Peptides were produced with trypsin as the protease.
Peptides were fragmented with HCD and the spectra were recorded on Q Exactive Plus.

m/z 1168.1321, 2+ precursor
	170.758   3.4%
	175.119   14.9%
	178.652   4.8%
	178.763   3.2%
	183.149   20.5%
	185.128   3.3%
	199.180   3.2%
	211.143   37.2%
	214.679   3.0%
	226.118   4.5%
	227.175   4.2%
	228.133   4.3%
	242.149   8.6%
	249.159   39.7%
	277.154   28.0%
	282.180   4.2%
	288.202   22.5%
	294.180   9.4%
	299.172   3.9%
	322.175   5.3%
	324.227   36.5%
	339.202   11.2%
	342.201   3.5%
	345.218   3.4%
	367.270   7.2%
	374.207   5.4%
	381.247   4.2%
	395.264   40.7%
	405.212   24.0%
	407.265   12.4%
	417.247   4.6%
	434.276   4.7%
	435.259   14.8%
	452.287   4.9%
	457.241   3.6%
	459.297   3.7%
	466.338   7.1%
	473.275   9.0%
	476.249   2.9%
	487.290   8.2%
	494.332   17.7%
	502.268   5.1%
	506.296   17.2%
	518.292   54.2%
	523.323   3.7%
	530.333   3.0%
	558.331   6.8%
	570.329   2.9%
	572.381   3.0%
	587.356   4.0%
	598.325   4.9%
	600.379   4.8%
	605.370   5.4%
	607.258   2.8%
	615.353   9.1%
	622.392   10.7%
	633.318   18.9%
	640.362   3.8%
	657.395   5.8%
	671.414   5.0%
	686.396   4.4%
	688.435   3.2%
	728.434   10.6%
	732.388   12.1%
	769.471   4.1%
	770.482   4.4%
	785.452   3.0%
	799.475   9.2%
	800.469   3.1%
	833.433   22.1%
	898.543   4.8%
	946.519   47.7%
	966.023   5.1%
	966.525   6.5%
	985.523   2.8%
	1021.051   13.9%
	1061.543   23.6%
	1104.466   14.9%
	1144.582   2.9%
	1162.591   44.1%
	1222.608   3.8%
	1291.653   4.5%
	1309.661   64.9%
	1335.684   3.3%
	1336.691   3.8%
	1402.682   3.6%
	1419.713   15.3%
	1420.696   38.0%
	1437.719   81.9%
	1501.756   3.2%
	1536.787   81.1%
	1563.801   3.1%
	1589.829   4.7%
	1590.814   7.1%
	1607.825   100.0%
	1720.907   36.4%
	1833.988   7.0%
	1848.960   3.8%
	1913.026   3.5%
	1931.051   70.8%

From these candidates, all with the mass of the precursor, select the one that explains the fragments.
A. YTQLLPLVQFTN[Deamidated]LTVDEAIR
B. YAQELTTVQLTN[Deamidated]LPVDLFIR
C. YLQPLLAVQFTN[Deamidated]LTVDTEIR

Answer: C
Matches (b and y ions) = 2 for A, 2 for B and 25 for C.

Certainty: very high, 99%
Annotated peaks: 175.119: y1+, 288.202: y2+, 417.247: y3+, 518.292: y4+, 633.318: y5+, 732.388: y6+, 833.433: y7+, 946.519: y8+, 1061.543: y9+, 1162.591: y10+, 1309.661: y11+, 1437.719: y12+, 1536.787: y13+, 1607.825: y14+, 1720.907: y15+, 1833.988: y16+, 1931.051: y17+, 966.023: y17++, 277.154: b2+, 405.212: b3+, 502.268: b4+, 615.353: b5+, 728.434: b6+, 799.475: b7+, 898.543: b8+, 1144.582: y10-H2O+, 1291.653: y11-H2O+, 1419.713: y12-H2O+, 1420.696: y12-NH3+, 1913.026: y17-H2O+, 1021.051: y18-H2O++, 598.325: b5-NH3+, 249.159: a2+, 587.356: a5+, 183.149: internal PL-CO, 185.128: internal LA, 199.180: internal LL-CO, 211.143: internal PL, 226.118: internal QP, 227.175: internal LL, 228.133: internal VQ, 242.149: internal LQ, 299.172: internal AVQ, 324.227: internal PLL, 339.202: internal LQP, 395.264: internal PLLA, 452.287: internal LQPL, 476.249: internal VQFT, 494.332: internal PLLAV, 622.392: internal PLLAVQ, 966.525: y17++ isotope